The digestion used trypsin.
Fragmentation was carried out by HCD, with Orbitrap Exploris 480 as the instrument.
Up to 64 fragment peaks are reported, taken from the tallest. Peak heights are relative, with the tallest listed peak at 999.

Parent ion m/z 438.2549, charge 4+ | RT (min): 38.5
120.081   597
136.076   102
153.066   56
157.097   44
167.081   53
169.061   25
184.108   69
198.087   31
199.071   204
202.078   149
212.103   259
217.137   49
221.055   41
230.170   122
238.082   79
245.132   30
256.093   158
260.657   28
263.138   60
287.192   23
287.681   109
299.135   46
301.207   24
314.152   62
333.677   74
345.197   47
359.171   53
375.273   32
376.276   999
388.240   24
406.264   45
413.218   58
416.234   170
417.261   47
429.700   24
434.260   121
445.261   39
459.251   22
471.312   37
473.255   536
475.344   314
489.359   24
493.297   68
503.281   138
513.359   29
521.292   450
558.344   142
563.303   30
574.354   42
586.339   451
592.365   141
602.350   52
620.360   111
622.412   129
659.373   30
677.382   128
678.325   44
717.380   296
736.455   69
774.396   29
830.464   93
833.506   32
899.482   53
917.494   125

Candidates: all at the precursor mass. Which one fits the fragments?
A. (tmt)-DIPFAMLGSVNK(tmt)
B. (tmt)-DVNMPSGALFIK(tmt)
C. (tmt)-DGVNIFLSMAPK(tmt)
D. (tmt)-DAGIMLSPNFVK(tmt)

Answer: D
b and y ion matches: 2 for A, 3 for B, 2 for C and 13 for D.

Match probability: 0.99
Peaks accounted for:
y1 376.276
imm. F 120.081
b3 473.255
b4 586.339
y2 475.344
b5 717.380
int PN 212.103
b2 416.234
a4 558.344
y3 622.412
b7 917.494
whole tag 230.170
b6 830.464
y4 736.455
int PN-CO 184.108
b7-H2O 899.482
int PNF 359.171
int IM-CO 217.137
b1 345.197
y5++ 417.261
int SPN 299.135
a3 445.261
y5 833.506
int IM 245.132
y10-NH3++ 659.373
a2 388.240